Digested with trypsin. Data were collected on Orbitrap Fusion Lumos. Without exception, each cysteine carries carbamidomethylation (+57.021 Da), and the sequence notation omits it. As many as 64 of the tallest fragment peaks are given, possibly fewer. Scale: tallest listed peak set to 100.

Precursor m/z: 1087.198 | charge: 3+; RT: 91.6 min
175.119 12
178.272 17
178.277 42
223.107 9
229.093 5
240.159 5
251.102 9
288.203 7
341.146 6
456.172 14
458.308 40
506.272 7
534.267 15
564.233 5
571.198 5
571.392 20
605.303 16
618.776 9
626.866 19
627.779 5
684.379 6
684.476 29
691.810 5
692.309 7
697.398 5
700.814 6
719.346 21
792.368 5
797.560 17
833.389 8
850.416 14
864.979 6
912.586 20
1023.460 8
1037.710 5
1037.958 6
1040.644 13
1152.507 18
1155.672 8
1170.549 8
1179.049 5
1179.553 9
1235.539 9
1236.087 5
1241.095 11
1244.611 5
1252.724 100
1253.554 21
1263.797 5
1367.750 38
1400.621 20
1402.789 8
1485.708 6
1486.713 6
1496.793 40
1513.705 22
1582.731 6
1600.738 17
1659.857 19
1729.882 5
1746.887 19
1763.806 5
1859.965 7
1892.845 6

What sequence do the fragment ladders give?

The 3+ precursor at m/z 1087.198 corresponds to a neutral mass of 3258.572 Da.

y ladder (C-terminus first), start = water + proton (19.018):
y1 175.119: +156.101 = R
y2 288.203: +113.084 = L/I
y4 458.308: +170.105 = a gap that fits A + V, or G + L/I (order open)
y5 571.392: +113.084 = L/I
y6 684.476: +113.084 = L/I
y7 797.560: +113.084 = L/I
y8 912.586: +115.026 = D
y9 1040.644: +128.058 = Q
y10 1155.672: +115.028 = D
y11 1252.724: +97.052 = P
y12 1367.750: +115.026 = D
y13 1496.793: +129.043 = E
y14 1659.857: +163.064 = Y
y15 1746.887: +87.030 = S
y16 1859.965: +113.078 = L/I
The gap from the last y ion to the whole peptide (MH+) is 1399.61, which corresponds to an unresolved gap

b ions in order from the N-terminus, measured from a proton (1.007):
b 534.267: +533.260 = an unresolved gap
b 605.303: +71.036 = A
b 719.346: +114.043 = N
b 833.389: +114.043 = a mass that would fit N, or G + G
b 1023.460: +190.071 = W(+3.99)
b 1152.507: +129.047 = E
b 1253.554: +101.047 = T
b 1400.621: +147.067 = F
b 1513.705: +113.084 = L/I
b 1600.738: +87.033 = S
b 1763.806: +163.068 = Y
b 1892.845: +129.039 = E

Partial sequence: [533.260 Da]AN[114.043 Da]W(+3.99)ETFLSYEDPDQDLLL[170.105 Da]LR. Leu and Ile weigh the same, so both are written L.

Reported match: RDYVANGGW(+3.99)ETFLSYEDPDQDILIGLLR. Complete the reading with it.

RDYV accounts for the 533.260 gap (calc. 533.260).
GG accounts for the 114.043 gap (calc. 114.043).
GL accounts for the 170.105 gap (calc. 170.106).
Its calculated mass is 3258.583 Da, and the precursor gives 3258.572.

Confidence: fairly confident
Annotation:
m/z 1252.724: y11+
m/z 1496.793: y13+
m/z 458.308: y4+
m/z 1367.750: y12+
m/z 684.476: y6+
m/z 1513.705: b13+
m/z 719.346: b6+
m/z 1253.554: b11+
m/z 1400.621: b12+
m/z 571.392: y5+
m/z 912.586: y8+
m/z 1746.887: y15+
m/z 626.866: y11++
m/z 1659.857: y14+
m/z 1152.507: b10+
m/z 797.560: y7+
m/z 1600.738: b14+
m/z 605.303: b5+
m/z 534.267: b4+
m/z 456.172: int DPDQ
m/z 1040.644: y9+
m/z 175.119: y1+
m/z 251.102: int SY
m/z 223.107: int SY-CO
m/z 1235.539: b11-H2O+
m/z 833.389: b8+
m/z 1155.672: y10+
m/z 1023.460: b9+
m/z 1859.965: y16+
m/z 506.272: a4+
m/z 692.309: b12-H2O++ M+1
m/z 288.203: y2+
m/z 341.146: int PDQ
m/z 684.379: y12++
m/z 1582.731: b14-H2O+
m/z 1486.713: b26++
m/z 1892.845: b16+
m/z 700.814: b12++
m/z 1485.708: a13+
m/z 1763.806: b15+
m/z 229.093: int NGG
m/z 691.810: b12-H2O++